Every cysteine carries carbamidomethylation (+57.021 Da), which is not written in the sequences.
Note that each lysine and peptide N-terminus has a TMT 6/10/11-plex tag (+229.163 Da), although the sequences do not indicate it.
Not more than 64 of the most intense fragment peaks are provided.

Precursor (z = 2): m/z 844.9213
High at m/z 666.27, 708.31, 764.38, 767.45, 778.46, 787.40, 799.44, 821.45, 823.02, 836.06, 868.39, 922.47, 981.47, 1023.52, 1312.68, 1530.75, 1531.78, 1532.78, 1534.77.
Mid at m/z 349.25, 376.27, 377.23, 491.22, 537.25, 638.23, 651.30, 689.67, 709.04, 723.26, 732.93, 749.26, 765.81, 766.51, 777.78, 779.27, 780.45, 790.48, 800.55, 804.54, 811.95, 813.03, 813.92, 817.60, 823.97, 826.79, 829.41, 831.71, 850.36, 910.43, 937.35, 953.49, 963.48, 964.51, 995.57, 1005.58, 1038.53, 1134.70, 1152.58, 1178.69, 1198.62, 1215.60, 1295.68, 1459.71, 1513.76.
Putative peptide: FCETTIGCKD
Chance of being right: 0.99
Error: -2.1 ppm; Bonds covered: 9 of 9; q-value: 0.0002; From protein: Glycerol-3-phosphate dehydrogenase [NAD(+)], cytoplasmic (Gpd1, O35077); Residues: 161-170; Termini: one end was not made by the enzyme; Stretches of unproven order: none
Fragment ions:
708.31	y4
778.46	b9++
836.06	prec-H2O++
1312.68	y9
1023.52	y7
981.47	b6
868.39	b5
666.27	b3
767.45	b4
821.45	y5
922.47	y6
963.48	b6-H2O
1152.58	y8
377.23	b1
1038.53	b7
537.25	b2
638.23	a3
651.30	y3
953.49	a6
850.36	b5-H2O
1198.62	b8
349.25	a1
1295.68	y9-NH3
491.22	y2
1134.70	y8-H2O
964.51	b6-H2O iso1
1005.58	y7-H2O
749.26	b4-H2O

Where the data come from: Origin (species): Rattus norvegicus. Conditions of this sample: strain: Han Wistar (RjHan:WI); time: 12 weeks on diet; diet: CDAA and CSAA animals mixed in one TMT plex. The peptides come from proteins digested with trypsin. MS2 spectra: CID, acquired on Orbitrap Fusion Lumos. Fragment masses are of low resolution, good to about 0.5 m/z.